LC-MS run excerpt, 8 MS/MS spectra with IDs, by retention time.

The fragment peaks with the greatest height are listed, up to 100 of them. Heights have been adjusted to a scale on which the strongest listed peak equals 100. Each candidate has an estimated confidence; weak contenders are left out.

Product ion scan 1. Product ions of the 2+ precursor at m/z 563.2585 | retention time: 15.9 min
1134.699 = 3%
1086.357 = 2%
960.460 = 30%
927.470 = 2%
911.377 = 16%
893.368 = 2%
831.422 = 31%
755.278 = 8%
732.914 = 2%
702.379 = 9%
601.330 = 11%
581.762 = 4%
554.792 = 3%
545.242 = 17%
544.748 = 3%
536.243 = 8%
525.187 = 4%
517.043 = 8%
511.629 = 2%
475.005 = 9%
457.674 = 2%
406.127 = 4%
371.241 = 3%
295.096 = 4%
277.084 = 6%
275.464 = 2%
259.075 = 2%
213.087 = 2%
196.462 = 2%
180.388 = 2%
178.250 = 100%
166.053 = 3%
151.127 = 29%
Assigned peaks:
- 166.053: y1 +M[+15.9949]
- 295.096: y2 +E
- 525.187: y4 +TE
- 755.278: y6 +ET
- 911.377: y7 +R
- 371.241: b3 +TIR
- 601.330: b5 +ET
- 702.379: b6 +T
- 831.422: b7 +E
- 960.460: b8 +E
- 277.084: y2-H2O
- 406.127: y3-H2O
- 893.368: y7-H2O
Putative IDs:
- TIRETTEEM[+15.9949] (prob. 99%)
Mods: oxidation on M9 | Molecular formula: C44H76N12O20S | Cleavages seen: 6 of 8 | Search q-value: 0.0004 | Order not shown by the fragments: T1-I2, E4-T5

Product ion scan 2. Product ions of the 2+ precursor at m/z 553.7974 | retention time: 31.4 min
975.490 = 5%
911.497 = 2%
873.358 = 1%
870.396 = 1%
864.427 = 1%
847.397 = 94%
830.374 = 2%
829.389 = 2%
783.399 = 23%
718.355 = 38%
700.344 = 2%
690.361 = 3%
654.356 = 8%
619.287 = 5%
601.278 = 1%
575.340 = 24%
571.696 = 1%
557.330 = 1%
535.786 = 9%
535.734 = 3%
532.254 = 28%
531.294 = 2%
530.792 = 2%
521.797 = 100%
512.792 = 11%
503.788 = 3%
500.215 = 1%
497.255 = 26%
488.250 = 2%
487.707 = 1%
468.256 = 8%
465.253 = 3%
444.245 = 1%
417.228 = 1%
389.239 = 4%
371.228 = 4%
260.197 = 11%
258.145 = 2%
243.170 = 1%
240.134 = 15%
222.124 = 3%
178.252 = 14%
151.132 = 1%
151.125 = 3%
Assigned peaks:
- 260.197: y2 +KL
- 389.239: y3 +E
- 575.340: y5 +SV
- 690.361: y6 +D
- 417.228: b3 +RM[+15.9949]L
- 532.254: b4 +D
- 619.287: b5 +S
- 718.355: b6 +V
- 847.397: b7 +E
- 975.490: b8 +K
- 488.250: b8++
- 243.170: y2-NH3
- 371.228: y3-H2O
- 557.330: y5-H2O
- 468.256: b4-CH4SO
- 601.278: b5-H2O
- 654.356: b6-CH4SO
- 700.344: b6-H2O
- 783.399: b7-CH4SO
- 829.389: b7-H2O
- 830.374: b7-NH3
- 911.497: b8-CH4SO
- 521.797: p-CH4SO++
- 240.134: int(EK-H2O)
- 258.145: int(EK)
- 444.245: int(SVEK)
Putative IDs:
- RM[+15.9949]LDSVEKL (prob. 99%)
Mods: oxidation on M2 | Molecular formula: C46H83N13O16S | Cleavages seen: 6 of 8 | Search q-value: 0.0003 | Order not shown by the fragments: R1-L3

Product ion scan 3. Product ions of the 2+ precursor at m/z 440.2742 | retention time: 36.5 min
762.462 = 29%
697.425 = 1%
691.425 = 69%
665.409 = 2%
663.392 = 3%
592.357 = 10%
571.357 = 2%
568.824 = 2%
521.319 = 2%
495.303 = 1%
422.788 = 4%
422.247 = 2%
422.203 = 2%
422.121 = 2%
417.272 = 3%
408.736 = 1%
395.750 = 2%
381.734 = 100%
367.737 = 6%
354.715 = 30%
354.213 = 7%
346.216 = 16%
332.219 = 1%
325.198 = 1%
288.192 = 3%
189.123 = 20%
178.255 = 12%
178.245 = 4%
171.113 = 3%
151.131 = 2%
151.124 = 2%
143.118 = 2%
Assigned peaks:
- 189.123: y2 +AV
- 288.192: y3 +V
- 325.198: b3 +APR
- 422.247: b4 +P
- 521.319: b5 +V
- 592.357: b6 +A
- 691.425: b7 +V
- 346.216: b7++
- 762.462: b8 +A
- 381.734: b8++
- 171.113: y2-H2O
Putative IDs:
- APRPVAVAV (prob. 95%)
Mods: none | Molecular formula: C40H70N12O10 | Cleavages seen: 6 of 8 | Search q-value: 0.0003 | Order not shown by the fragments: A1-R3

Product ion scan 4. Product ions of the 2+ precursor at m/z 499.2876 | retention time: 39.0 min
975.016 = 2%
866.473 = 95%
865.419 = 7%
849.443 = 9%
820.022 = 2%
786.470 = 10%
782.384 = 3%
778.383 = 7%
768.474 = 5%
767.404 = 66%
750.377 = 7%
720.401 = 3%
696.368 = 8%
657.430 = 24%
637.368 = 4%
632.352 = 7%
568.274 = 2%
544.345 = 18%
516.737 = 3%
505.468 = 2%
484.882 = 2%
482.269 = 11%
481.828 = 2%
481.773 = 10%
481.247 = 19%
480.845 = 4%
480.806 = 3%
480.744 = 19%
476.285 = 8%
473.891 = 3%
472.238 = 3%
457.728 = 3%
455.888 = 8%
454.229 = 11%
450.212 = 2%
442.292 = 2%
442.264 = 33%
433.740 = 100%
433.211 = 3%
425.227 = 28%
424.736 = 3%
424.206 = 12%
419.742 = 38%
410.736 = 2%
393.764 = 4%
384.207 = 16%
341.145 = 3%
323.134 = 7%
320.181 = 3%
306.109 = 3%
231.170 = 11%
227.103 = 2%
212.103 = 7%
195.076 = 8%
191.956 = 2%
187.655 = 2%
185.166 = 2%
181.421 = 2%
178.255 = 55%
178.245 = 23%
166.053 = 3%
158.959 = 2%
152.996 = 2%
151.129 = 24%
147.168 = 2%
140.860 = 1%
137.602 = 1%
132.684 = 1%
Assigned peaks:
- 231.170: y2 +VL
- 544.345: y5 +NKA
- 657.430: y6 +I
- 786.470: y7 +E
- 442.264: y8++ +P
- 212.103: b2 +NP
- 341.145: b3 +E
- 454.229: b4 +I
- 568.274: b5 +N
- 696.368: b6 +K
- 767.404: b7 +A
- 384.207: b7++
- 866.473: b8 +V
- 433.740: b8++
- 195.076: b2-NH3
- 323.134: b3-H2O
- 750.377: b7-NH3
- 849.443: b8-NH3
- 424.736: b8-H2O++
- 425.227: b8-NH3++
- 227.103: int(PE)
Putative IDs:
- NPEINKAVL (prob. 99%)
Mods: none | Molecular formula: C44H76N12O14 | Cleavages seen: 8 of 8 | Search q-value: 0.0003 | Order not shown by the fragments: none

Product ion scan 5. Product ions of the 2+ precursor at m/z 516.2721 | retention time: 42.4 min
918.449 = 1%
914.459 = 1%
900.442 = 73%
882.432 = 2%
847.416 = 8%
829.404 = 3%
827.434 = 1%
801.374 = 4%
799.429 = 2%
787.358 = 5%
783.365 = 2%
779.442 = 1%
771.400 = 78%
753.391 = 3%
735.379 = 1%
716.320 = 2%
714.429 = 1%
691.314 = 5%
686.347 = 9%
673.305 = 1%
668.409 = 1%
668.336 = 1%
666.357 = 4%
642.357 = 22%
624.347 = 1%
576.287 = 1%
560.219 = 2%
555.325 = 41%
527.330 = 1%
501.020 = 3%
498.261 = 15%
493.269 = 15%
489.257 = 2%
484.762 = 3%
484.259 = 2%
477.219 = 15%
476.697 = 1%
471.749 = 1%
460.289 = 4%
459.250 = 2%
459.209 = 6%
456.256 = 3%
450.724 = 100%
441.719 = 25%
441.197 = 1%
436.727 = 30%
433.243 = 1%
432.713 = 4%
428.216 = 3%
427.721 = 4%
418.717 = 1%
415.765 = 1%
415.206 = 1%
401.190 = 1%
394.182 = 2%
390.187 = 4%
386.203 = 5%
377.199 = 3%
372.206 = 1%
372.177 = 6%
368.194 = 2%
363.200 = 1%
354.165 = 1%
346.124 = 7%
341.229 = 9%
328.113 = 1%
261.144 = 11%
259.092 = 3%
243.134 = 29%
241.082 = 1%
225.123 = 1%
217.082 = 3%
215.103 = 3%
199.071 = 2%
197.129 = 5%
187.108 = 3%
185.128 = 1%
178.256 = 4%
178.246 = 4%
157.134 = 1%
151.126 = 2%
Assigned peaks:
- 261.144: y2 +EL
- 390.187: y3 +E
- 477.219: y4 +S
- 576.287: y5 +V
- 691.314: y6 +D
- 847.416: y7 +R
- 185.128: b2 +AL
- 341.229: b3 +R
- 456.256: b4 +D
- 555.325: b5 +V
- 642.357: b6 +S
- 771.400: b7 +E
- 386.203: b7++
- 900.442: b8 +E
- 450.724: b8++
- 243.134: y2-H2O
- 372.177: y3-H2O
- 459.209: y4-H2O
- 673.305: y6-H2O
- 829.404: y7-H2O
- 415.206: y7-H2O++
- 471.749: y8-H2O++
- 624.347: b6-H2O
- 753.391: b7-H2O
- 377.199: b7-H2O++
- 882.432: b8-H2O
- 441.719: b8-H2O++
- 157.134: a2
- 527.330: a5
- 187.108: int(VS)
- 199.071: int(SE-H2O)
- 215.103: int(DV)
- 217.082: int(SE)
- 241.082: int(EE-H2O)
- 259.092: int(EE)
- 328.113: int(SEE-H2O)
- 346.124: int(SEE)
Putative IDs:
- ALRDVSEEL (prob. 99%)
Mods: none | Molecular formula: C43H74N12O17 | Cleavages seen: 7 of 8 | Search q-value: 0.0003 | Order not shown by the fragments: A1-L2

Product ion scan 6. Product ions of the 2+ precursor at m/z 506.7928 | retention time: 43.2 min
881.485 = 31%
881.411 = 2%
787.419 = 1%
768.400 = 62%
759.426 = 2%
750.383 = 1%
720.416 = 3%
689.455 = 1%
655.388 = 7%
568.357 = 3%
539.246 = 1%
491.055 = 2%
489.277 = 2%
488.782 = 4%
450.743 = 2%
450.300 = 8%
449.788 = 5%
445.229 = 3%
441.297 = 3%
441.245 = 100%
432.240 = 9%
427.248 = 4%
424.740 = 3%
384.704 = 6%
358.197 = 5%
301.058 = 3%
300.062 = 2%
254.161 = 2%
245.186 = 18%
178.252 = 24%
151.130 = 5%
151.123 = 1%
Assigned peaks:
- 245.186: y2 +LL
- 759.426: y7
- 254.161: b2 +RP
- 768.400: b7
- 384.704: b7++
- 881.485: b8 +L
- 441.245: b8++
- 750.383: b7-H2O
- 432.240: b8-H2O++
Putative IDs:
- RPQESGILL (prob. 90%)
Mods: none | Molecular formula: C44H77N13O14 | Cleavages seen: 3 of 8 | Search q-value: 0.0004 | Order not shown by the fragments: R1-P2, Q3-I7

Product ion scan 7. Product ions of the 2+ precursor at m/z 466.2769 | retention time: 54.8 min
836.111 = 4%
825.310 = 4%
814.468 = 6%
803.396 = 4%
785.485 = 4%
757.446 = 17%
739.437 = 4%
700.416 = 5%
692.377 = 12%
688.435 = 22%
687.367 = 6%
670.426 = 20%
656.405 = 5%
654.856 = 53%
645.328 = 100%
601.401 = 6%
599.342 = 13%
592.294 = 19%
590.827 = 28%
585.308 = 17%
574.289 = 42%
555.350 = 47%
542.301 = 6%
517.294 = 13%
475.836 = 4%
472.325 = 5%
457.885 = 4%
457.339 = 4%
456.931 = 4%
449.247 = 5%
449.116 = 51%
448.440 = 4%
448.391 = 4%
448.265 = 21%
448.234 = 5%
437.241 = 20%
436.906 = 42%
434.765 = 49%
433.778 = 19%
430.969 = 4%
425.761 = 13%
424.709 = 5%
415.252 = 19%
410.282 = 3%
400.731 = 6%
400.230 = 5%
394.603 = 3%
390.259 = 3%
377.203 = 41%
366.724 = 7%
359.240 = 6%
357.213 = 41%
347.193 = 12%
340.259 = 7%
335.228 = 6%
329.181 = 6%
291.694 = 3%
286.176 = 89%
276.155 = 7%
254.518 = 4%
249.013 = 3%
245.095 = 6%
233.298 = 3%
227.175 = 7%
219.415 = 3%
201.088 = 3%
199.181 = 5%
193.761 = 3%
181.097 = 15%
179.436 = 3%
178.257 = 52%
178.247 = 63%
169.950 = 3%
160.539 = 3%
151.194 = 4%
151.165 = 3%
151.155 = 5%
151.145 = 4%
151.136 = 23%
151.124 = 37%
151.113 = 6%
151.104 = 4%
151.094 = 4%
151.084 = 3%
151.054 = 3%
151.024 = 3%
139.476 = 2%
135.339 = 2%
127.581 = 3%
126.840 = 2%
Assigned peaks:
- 276.155: y3 +TGV
- 377.203: y4 +T
- 592.294: y6 +SQ
- 227.175: b2 +IL
- 340.259: b3 +L
- 555.350: b5 +SQ
- 757.446: b7 +TT
- 814.468: b8 +G
- 687.367: y7-H2O
- 739.437: b7-H2O
- 199.181: a2
Putative IDs:
- ILLSQTTGV (prob. 99%)
Mods: none | Molecular formula: C41H74N10O14 | Cleavages seen: 6 of 8 | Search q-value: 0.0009 | Order not shown by the fragments: S4-Q5

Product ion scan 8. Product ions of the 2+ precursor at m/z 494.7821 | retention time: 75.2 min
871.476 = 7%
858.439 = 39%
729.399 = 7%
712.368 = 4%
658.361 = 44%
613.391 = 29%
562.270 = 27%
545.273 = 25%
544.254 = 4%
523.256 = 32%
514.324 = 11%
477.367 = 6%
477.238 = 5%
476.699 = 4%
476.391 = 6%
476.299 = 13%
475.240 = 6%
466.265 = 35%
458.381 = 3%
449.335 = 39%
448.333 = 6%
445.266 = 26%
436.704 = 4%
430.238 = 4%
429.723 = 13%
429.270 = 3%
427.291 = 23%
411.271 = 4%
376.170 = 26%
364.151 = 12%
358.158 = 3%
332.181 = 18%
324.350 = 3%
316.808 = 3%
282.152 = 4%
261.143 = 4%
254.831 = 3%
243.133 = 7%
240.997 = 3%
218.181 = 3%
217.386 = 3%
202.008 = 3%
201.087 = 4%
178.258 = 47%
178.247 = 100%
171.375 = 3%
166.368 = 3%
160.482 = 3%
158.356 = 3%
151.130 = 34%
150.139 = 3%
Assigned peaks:
- 376.170: y3 +EEV
- 475.240: y4 +V
- 562.270: y5 +S
- 427.291: b4
- 514.324: b5 +S
- 613.391: b6 +V
- 871.476: b8 +EE
- 358.158: y3-H2O
Putative IDs:
- SLLLSVEEV (prob. 99%)
Mods: none | Molecular formula: C44H77N9O16 | Cleavages seen: 4 of 8 | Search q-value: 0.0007 | Order not shown by the fragments: S1-L4

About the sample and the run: The sample derives from Homo sapiens. Recorded for this sample: strain: JY cell line. The workflow contained no protease digestion step. For these spectra the fragmentation method was CID.